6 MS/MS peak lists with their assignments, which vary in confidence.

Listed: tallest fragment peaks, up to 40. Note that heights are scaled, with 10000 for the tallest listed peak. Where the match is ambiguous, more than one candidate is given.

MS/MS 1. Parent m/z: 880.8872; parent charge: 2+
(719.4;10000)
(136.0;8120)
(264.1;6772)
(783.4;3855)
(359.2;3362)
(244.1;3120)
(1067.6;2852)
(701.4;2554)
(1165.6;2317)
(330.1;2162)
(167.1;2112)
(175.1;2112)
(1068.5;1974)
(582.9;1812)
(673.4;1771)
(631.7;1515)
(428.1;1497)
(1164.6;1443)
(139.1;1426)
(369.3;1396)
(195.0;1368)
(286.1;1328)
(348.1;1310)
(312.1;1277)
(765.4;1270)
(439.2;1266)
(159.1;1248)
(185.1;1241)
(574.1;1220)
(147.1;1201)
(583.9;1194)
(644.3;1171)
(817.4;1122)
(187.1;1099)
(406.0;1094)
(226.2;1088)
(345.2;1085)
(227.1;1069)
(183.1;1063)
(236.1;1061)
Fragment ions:
175.1  y1 +R
359.2  y3 +PS
1165.6  y11
244.1  y2-H2O
428.1  y4-H3PO4
673.4  y7-H3PO4
1067.6  y11-H3PO4
1164.6  y12-H3PO4
631.7  y12++ or y13-H3PO4++
Assignment: FSS[Phospho]PPPLAIGTSS[Phospho]PSR (confidence 0.50) / FS[Phospho]SPPPLAIGTSS[Phospho]PSR (confidence 0.25)
Same sequence; the site is what is uncertain.
Observed mass: 1759.760 Da

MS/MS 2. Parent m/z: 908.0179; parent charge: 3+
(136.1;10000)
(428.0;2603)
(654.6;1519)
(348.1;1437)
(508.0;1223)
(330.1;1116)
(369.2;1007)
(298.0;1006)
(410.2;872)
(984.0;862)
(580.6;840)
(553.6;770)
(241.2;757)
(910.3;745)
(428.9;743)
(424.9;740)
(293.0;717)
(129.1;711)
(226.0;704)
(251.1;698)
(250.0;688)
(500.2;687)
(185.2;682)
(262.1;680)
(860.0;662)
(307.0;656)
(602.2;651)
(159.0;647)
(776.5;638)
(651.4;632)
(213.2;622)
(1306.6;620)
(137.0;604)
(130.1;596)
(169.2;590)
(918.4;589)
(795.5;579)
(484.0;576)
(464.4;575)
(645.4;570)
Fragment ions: nothing assigned
Assignment: unknown
Observed mass: 2721.032 Da

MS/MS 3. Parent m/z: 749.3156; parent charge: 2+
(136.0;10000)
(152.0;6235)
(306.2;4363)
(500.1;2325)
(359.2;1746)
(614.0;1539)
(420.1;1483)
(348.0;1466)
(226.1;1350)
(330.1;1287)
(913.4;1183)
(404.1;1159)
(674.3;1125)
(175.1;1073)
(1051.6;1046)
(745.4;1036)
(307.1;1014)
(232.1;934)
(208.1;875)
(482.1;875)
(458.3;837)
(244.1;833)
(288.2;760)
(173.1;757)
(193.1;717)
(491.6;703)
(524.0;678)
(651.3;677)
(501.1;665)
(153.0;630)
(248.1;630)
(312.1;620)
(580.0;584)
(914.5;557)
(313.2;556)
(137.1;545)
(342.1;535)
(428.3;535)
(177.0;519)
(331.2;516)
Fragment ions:
175.1  y1 +R
359.2  y3 +PS
458.3  y4 +V
674.3  y6 +SE
745.4  y7 +A
913.4  y9 +PA
173.1  b2 +DG
244.1  b3 +A
342.1  y3-NH3
226.1  b3-H2O
914.5  y9 13C
Assignment: DGASSS[Phospho]PAASEVPSR (confidence 0.85) / DGASS[Phospho]SPAASEVPSR (confidence 0.10)
Same sequence; the site is what is uncertain.
Modified residues: phosphorylation on S6 | Species: Mus musculus | Observed mass: 1496.617 Da

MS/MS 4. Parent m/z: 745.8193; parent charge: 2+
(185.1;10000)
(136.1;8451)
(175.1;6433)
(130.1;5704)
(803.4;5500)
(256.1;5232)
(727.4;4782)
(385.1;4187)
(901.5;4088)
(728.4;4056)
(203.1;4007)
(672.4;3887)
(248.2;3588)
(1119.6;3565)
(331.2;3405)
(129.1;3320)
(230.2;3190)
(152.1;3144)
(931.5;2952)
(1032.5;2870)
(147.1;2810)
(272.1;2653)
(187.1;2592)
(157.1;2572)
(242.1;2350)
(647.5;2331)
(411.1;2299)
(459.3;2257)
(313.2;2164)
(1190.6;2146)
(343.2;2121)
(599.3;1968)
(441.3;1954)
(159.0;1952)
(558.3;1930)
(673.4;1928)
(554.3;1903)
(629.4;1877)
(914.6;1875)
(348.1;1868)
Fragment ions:
901.5  y7
203.1  b2 +TT
157.1  y1-H2O
331.2  y3-H3PO4
411.1  y3-H2O
459.3  y4-H3PO4
558.3  y5-H3PO4
672.4  y6-H3PO4
803.4  y7-H3PO4
931.5  y8-H3PO4
1032.5  y9-H3PO4
1119.6  y10-H3PO4
1190.6  y11-H3PO4
185.1  b2-H2O
256.1  b3-H2O
343.2  b4-H2O
175.1  y1 or a2
673.4  y6-H3PO4 13C
Assignment: TTASTQMNVQSS[Phospho]R (confidence 0.60) / TTASTQMNVQS[Phospho]SR (confidence 0.35)
Same sequence; the site is what is uncertain.
Observed mass: 1489.624 Da

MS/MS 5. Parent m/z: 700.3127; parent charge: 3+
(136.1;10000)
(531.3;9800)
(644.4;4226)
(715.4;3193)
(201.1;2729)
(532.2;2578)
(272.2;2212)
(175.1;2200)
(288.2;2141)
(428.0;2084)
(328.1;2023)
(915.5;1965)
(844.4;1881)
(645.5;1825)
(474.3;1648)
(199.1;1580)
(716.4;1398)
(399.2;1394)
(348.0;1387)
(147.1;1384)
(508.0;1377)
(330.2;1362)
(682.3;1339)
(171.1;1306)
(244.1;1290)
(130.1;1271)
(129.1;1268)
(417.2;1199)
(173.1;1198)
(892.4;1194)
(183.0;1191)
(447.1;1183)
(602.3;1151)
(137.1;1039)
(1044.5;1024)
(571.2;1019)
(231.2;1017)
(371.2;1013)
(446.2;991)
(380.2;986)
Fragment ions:
175.1  y1 +R
288.2  y2 +L
417.2  y3 +E
474.3  y4 +G
531.3  y5 +G
644.4  y6 +L
715.4  y7 +A
844.4  y8 +E
915.5  y9 +A
1044.5  y10 +E
199.1  b2-H3PO4
328.1  b3-H3PO4
399.2  b4-H3PO4
532.2  y5 13C
645.5  y6 13C
716.4  y7 13C
Assignment: ES[Phospho]EASTPTATEAEALGGELR (confidence 0.50) / ESEAST[Phospho]PTATEAEALGGELR (confidence 0.30) / ESEAS[Phospho]TPTATEAEALGGELR (confidence 0.10) / ESEASTPT[Phospho]ATEAEALGGELR (confidence 0.05)
Same sequence; the site is what is uncertain.
Species: Mus musculus | Observed mass: 2097.916 Da

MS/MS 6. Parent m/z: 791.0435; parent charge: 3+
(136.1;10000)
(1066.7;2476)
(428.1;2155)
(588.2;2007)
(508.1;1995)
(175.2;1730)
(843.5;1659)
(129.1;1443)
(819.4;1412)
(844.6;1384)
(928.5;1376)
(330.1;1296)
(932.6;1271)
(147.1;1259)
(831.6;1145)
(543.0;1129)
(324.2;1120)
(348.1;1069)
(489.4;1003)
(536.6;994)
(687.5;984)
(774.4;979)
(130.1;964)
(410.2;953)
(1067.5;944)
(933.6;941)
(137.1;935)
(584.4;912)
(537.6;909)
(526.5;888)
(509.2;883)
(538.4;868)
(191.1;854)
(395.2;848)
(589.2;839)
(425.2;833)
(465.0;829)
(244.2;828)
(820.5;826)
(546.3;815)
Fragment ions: nothing assigned
Assignment: no peptide assigned
Observed mass: 2370.109 Da

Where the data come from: The origin of the sample is Mus musculus. Analysis was carried out on Orbitrap Fusion Lumos. MS2 resolution: low (0.5 m/z tolerance).